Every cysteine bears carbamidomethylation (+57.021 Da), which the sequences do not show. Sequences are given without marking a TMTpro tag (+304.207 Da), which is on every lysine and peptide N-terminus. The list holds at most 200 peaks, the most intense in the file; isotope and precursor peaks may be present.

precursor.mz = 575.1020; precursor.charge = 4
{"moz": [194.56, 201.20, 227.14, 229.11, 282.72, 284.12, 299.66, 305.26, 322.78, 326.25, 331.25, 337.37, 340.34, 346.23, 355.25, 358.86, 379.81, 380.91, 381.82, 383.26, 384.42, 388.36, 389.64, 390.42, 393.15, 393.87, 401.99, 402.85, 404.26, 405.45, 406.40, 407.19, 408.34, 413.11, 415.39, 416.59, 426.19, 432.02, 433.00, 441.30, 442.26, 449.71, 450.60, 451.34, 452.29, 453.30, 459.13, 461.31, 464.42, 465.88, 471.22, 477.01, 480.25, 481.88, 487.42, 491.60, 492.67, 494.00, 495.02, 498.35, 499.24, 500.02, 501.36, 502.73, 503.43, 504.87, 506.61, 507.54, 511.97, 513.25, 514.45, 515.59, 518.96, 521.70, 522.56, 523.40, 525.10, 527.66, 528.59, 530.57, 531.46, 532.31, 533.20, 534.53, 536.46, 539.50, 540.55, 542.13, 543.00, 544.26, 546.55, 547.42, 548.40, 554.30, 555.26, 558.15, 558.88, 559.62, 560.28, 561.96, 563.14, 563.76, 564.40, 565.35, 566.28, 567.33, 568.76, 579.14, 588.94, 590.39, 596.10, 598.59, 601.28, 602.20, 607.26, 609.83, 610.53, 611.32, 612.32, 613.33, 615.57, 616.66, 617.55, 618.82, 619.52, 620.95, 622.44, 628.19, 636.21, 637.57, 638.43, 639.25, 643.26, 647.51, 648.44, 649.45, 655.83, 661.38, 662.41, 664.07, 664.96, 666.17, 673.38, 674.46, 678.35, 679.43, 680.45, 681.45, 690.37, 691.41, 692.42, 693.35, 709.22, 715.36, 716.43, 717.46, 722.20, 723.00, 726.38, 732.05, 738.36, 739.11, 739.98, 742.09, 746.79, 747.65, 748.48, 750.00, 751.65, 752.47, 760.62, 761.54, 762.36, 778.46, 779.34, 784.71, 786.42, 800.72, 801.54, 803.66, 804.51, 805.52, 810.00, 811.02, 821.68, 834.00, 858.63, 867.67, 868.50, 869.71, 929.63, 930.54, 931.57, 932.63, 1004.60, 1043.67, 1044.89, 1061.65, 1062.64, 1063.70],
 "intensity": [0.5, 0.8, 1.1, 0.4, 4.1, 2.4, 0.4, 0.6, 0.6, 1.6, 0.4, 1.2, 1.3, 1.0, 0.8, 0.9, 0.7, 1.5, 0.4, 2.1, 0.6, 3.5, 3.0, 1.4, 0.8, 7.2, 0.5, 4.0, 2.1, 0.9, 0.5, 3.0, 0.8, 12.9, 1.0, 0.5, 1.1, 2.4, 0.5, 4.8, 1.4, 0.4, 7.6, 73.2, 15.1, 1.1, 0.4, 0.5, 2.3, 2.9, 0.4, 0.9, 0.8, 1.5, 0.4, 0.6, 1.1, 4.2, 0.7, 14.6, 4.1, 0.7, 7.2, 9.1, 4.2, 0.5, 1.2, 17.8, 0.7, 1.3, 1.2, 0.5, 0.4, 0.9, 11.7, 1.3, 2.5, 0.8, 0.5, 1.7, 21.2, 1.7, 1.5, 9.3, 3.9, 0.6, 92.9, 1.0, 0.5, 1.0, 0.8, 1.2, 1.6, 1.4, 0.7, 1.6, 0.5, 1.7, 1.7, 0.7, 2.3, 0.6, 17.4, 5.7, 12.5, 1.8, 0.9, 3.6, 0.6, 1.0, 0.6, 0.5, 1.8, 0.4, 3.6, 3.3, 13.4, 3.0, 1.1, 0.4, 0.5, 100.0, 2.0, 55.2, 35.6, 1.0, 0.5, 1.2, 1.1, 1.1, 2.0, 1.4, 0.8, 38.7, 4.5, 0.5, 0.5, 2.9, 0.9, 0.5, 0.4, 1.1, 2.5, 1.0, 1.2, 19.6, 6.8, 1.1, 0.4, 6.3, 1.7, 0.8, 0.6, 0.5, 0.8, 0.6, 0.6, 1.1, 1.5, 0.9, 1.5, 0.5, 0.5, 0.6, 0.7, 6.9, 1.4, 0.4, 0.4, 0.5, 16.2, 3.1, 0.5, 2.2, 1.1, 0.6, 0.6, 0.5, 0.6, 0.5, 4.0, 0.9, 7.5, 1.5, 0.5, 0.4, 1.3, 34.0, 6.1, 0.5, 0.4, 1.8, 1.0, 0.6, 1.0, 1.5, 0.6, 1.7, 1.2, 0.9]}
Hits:
* VEGTLKGPEVDLK, 99%
Chemical formula: C85[13C]21H180N18[15N]6O30
Precursor error: -1.5 ppm
Share of listed intensity explained: 41%
Backbone bonds with an ion: 9 of 12
Source protein: Neuroblast differentiation-associated protein AHNAK (AHNAK, Q09666)
Protein's organism: Homo sapiens
Order not shown by the fragments: E2-T4, P8-E9
Peak assignments: 282.72 y2^2, 404.26 b1, 451.34 y1, 452.29 y1 isotope, 502.73 y6^2, 522.56 y7-H2O^2, 531.46 y7^2, 564.40 y2, 565.35 y2 isotope, 618.82 b6^2, 647.51 b7^2, 661.38 y3-H2O, 662.41 y3-H2O isotope, 673.38 b4-H2O, 674.46 b4-H2O isotope, 679.43 y3, 680.45 y3 isotope, 691.41 b4, 692.42 b4 isotope, 747.65 y8^2, 760.62 b9^2, 778.46 y4, 779.34 y4 isotope, 804.51 b5, 805.52 b5 isotope, 810.00 b10^2, 867.67 b11^2

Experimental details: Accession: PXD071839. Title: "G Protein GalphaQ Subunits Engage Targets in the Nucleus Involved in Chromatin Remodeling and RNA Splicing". Species: Homo sapiens. Recorded for this sample: strain: HEK293A; material: cells; extract: streptavidin pulldown of biotinylated proteins; multiplexed conditions: Galphaq(Q209L)-TurboID, Galphaq(wild type)-TurboID, TurboID-CaaX control. Enzyme used for proteolysis: trypsin. How were the spectra acquired? On Orbitrap Fusion, using CID. Low-resolution MS/MS; allow 0.5 m/z on fragment masses.